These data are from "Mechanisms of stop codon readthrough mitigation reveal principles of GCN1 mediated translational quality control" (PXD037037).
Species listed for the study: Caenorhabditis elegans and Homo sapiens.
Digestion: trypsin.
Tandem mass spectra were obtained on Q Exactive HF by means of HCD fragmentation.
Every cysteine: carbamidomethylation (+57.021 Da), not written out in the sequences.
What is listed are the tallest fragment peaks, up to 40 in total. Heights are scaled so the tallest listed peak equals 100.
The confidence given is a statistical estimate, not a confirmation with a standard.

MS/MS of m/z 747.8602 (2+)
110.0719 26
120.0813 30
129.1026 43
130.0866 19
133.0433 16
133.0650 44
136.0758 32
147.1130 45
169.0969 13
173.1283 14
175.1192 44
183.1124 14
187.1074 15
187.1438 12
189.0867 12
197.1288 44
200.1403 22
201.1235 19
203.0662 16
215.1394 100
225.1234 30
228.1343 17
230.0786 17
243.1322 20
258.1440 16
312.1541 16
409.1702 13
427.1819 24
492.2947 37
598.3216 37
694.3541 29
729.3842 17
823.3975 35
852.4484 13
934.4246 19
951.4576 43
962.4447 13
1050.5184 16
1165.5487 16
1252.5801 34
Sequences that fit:
- ELSDVQESDGFIR | 99%
Modified residues: none | Molecular formula: C63H99N17O25 | Explained intensity: 57% | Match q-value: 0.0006 | Protein: ACid Phosphatase family (acp-7, Q9GUF1) | Position in protein: 352-364 | Species: Caenorhabditis elegans | Measured neutral mass: 1493.706 Da | Order not fixed by the main ion series: E1-L2, S8-D9, G10-I12
Matched peaks:
  215.1394 a2
  175.1192 y1
  951.4576 y8
  492.2947 y4
  823.3975 y7
  1252.5801 y11
  225.1234 b2-H2O
  120.0813 imm(F)
  694.3541 y6
  427.1819 b4-H2O
  200.1403 internal VQ-CO
  243.1322 b2
  201.1235 internal LS
  934.4246 y8-NH3
  228.1343 internal VQ
  1050.5184 y9
  312.1541 b3-H2O
  203.0662 internal SD
  1165.5487 y10
  173.1283 internal LS-CO
  183.1124 internal LS-H2O